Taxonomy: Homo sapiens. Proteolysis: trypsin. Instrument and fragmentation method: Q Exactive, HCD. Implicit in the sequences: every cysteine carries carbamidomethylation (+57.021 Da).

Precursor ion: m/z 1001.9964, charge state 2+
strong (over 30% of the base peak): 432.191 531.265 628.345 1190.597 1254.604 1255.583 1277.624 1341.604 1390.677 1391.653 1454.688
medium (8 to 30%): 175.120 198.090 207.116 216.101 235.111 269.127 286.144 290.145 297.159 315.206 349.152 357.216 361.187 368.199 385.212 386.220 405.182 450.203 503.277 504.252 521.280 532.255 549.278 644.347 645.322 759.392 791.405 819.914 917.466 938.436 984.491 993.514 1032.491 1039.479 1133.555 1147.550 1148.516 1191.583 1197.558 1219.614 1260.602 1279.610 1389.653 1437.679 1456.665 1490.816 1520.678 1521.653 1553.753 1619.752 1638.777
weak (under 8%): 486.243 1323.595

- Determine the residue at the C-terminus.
  Arginine, symbol R.

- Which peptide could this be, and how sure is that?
  YANTVLSGGTTM(+15.99)YPGIADR [99%]

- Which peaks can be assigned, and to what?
  y1+ = 175.12 | y2+ = 290.15 | y3+ = 361.19 | y6+ = 628.35 | y7+ = 791.41 | y8+ = 938.44 | y9+ = 1039.48 | y11+ = 1197.56 | y13+ = 1341.60 | y14+ = 1454.69 | y15+ = 1553.75 | b2+ = 235.11 | b3+ = 349.15 | b4+ = 450.20 | y11-CH4SO+ = 1133.56 | y13-H2O+ = 1323.60 | y14-NH3+ = 1437.68 | b4-H2O+ = 432.19 | b5-H2O+ = 531.27 | b6-H2O+ = 644.35 | b6-NH3+ = 645.32 | a2+ = 207.12 | VLSG internal = 357.22

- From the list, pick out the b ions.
  b2, b3 and b4.

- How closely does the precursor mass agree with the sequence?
  Error in ppm: +15.8 (calculated m/z 1001.9806).

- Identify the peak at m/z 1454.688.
  The peak at m/z 1454.688 is y14+: the last 14 residues (LSGGTTMYPGIADR), charge 1+.

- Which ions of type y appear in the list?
  y1, y2, y3, y6, y7, y8, y9, y11, y13, y14 and y15.